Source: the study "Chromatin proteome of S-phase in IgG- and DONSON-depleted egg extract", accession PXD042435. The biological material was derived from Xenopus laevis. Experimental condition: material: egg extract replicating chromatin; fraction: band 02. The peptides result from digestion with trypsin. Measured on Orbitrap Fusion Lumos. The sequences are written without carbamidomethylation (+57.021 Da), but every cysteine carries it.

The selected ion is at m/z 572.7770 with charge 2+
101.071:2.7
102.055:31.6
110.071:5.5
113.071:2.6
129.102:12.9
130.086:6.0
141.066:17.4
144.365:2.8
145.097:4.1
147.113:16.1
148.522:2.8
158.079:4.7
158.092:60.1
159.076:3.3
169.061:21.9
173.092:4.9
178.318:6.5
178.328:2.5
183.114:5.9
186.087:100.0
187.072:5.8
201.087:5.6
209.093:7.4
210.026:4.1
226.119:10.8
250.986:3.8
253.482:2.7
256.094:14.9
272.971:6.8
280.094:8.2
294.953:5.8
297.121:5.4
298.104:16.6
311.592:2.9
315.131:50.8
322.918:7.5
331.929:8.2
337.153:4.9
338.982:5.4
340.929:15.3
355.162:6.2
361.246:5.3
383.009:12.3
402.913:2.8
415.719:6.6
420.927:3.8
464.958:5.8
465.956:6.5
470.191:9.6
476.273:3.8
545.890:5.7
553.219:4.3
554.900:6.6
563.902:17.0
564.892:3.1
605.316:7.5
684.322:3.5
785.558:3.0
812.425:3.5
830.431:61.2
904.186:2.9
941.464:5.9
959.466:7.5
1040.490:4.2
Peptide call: NAEPQEDTIK (confidence 99%)
Modifications: none | Elemental formula: C47H77N13O20 | Theoretical neutral mass: 1143.5408 Da | Precursor mass error: -1.2 ppm | Share of listed intensity explained: 67% | Cleavages seen: 6 of 9 | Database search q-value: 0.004 | Source protein: Replication timing regulatory factor 1 S homeolog (rif1.S, I6N3H5) | Residues: 1747-1756 | Precursor neutral mass: 1143.539 Da | Residues the ladder does not order: N1-A2, P4-Q5, T8-I9
Fragment matches: [(101.07, "Imm-Q"), (102.06, "Imm-E"), (129.10, "y1-18"), (130.09, "y1-17"), (147.11, "y1"), (158.09, "a2"), (169.06, "b2-17"), (173.09, "int. AE-28"), (186.09, "b2"), (201.09, "int. AE"), (226.12, "int. PQ"), (297.12, "b3-18"), (298.10, "b3-17"), (315.13, "b3"), (337.15, "int. EPQ-18"), (355.16, "int. EPQ"), (361.25, "y3"), (415.72, "y7^2"), (470.19, "int. PQED"), (476.27, "y4"), (605.32, "y5"), (684.32, "int. PQEDTI"), (812.43, "y7-18"), (830.43, "y7"), (941.46, "y8-18"), (959.47, "y8")]